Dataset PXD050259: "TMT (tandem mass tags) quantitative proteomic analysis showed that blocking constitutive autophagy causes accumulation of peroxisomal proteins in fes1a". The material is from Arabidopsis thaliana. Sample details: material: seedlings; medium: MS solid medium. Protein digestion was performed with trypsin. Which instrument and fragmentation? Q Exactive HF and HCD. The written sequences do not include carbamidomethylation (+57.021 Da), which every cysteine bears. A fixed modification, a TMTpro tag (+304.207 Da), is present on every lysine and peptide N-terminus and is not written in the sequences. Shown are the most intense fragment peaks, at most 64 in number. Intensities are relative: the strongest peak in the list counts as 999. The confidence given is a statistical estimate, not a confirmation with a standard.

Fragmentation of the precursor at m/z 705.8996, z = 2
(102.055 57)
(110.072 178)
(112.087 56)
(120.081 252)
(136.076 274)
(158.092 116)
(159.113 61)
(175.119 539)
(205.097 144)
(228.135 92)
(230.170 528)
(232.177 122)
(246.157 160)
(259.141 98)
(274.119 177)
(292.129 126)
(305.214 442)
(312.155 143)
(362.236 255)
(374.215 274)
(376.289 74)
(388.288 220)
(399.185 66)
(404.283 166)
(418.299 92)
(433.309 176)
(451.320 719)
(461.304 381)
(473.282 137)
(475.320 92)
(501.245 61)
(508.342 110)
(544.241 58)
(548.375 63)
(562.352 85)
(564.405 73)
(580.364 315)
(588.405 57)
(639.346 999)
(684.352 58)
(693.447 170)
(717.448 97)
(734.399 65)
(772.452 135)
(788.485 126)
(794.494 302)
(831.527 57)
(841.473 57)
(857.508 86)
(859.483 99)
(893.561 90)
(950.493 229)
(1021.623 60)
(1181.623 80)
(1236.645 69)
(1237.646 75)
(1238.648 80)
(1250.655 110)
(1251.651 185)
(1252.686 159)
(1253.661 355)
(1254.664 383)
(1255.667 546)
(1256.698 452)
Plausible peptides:
1. GVPVDSYLTR	confident
Elemental formula: C57[13C]7H104N14[15N]2O19 | Backbone bonds with an ion: 5 of 9 | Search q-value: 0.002 | Order not shown by the fragments: P3-D5, Y7-T9
Peak labels:
mz,ion
112.087,imm. R-NH3
136.076,imm. Y
158.092,y1-NH3
175.119,y1
259.141,y2-NH3
305.214,tag ion
312.155,int. PVD
362.236,b1
399.185,int. PVDS
433.309,a2
461.304,b2
639.346,y5
772.452,b5
841.473,b6-H2O
859.483,b6
950.493,y8